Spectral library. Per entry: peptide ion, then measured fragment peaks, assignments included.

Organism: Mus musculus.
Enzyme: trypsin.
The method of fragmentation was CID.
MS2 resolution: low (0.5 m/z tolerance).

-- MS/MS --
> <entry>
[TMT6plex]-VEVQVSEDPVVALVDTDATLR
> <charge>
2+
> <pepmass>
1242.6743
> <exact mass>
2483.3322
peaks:
[458.29] 57 b2
[460.29] 82 y4
[529.50] 16
[557.45] 61 b3
[632.30] 20
[657.49] 17
[676.42] 137 y6
[685.47] 136 b4
[784.52] 135 b5
[791.44] 59 y7
[871.49] 55 b6
[890.51] 34 y8
[982.46] 34 b7-H2O
[1000.61] 95 b7
[1001.41] 13
[1003.59] 79 y9
[1018.60] 22
[1054.80] 14
[1064.71] 17
[1074.61] 140 y10
[1077.65] 22
[1097.76] 44 b8-H2O
[1114.72] 19
[1115.61] 873 b8
[1116.53] 76 b8 isotope
[1160.46] 24
[1164.67] 21
[1173.84] 50 y11
[1176.92] 19
[1181.29] 14
[1189.53] 14
[1192.15] 15
[1199.64] 17
[1206.84] 20
[1209.74] 17
[1210.69] 32
[1211.77] 32
[1212.70] 29 b9
[1221.01] 89
[1224.65] 76
[1275.77] 36
[1311.72] 56 b10
[1325.86] 19
[1351.77] 33 y13-H2O
[1369.84] 1000 y13
[1370.92] 76 y13 isotope
[1371.81] 16
[1410.84] 82 b11
[1420.80] 15
[1467.99] 14
[1481.83] 62 b12
[1484.83] 91 y14
[1594.94] 43 b13
[1595.86] 14
[1613.88] 53 y15
[1693.98] 38 b14
[1700.88] 189 y16
[1701.92] 23 y16 isotope
[1800.02] 76 y17
[1809.01] 111 b15
[1809.88] 23 b15 isotope
[1910.01] 16
[1910.98] 38 y18-NH3
[1928.08] 32 y18
Confidence: high, 99%

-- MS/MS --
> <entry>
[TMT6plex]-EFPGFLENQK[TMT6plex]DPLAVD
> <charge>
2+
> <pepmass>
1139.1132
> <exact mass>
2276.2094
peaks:
[359.18] 34 b1
[506.32] 66 b2
[514.26] 26 y5
[807.47] 24 b5
[816.48] 22
[824.94] 65 b10++
[833.59] 19
[873.74] 63
[882.51] 1000 b11++
[883.40] 44
[886.57] 21 y14++
[893.64] 19
[920.57] 47 b6
[930.89] 33
[959.79] 21
[960.87] 23
[964.94] 18
[973.55] 29
[984.14] 17
[986.55] 19 y7
[987.60] 140 b13++
[1001.57] 18
[1009.22] 27
[1023.09] 343 b14++
[1024.05] 27
[1043.63] 20
[1049.70] 78 b7
[1058.67] 39
[1059.99] 23
[1061.97] 22
[1063.55] 32
[1064.80] 21
[1070.82] 26
[1072.65] 491 b15++
[1073.70] 31
[1081.66] 59
[1094.79] 25
[1096.73] 17 y8-H2O
[1100.39] 23
[1101.15] 17
[1103.38] 18
[1106.07] 23
[1107.09] 89
[1108.12] 18
[1111.96] 18
[1112.70] 20
[1114.72] 27 y8
[1117.84] 66
[1119.58] 26
[1121.12] 29
[1121.89] 19
[1130.25] 33 parent-H2O++
[1163.70] 30 b8
[1228.74] 28 y9
[1258.69] 69
[1291.70] 34 b9
[1339.81] 16 y10-H2O
[1357.75] 30 y10
[1405.79] 33
[1638.89] 20
[1648.93] 21 b10
[1763.92] 95 b11
[1771.95] 71 y14
[1919.07] 20 y15
Confidence: high, 99%